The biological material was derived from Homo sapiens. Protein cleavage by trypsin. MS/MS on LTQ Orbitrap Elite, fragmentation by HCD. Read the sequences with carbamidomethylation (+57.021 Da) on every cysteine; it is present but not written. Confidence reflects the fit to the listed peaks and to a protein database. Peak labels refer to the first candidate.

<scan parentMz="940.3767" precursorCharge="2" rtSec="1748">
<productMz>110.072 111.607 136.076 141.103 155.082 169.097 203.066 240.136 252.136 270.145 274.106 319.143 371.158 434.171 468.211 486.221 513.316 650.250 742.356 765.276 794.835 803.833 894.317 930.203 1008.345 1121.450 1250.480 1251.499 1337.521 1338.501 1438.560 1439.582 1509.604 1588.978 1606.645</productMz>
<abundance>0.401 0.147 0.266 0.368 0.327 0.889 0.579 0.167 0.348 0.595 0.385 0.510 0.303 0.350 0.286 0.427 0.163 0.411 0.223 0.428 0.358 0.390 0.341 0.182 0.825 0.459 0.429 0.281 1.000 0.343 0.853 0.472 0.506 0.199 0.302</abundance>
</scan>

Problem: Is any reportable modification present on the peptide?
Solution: None to report.

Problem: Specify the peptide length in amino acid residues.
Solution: 17 amino acid residues.

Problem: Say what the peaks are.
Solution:
ion	m/z
y2	319.143
y3	434.171
y5	650.250
y6	765.276
y7	894.317
y8	1008.345
y9	1121.450
y10	1250.480
y11	1337.521
y12	1438.560
y13	1509.604
y14	1606.645
y14 2+	803.833
b2	203.066
b3	274.106
b4	371.158
y14-H2O 2+	794.835
internal-AP-CO	141.103
internal-AP	169.097
internal-APA	240.136
internal-PAT-H2O	252.136
internal-PAT	270.145
internal-EINE	486.221
H immonium	110.072
Y immonium	136.076

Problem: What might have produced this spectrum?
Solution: SDAPATSEINEDSEDHY
Confidence in the match: confident, 99%

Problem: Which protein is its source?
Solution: Tetratricopeptide repeat protein 14 (TTC14, Q96N46), residues 82 to 98.

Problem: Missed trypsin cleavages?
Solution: Missed cleavages: none.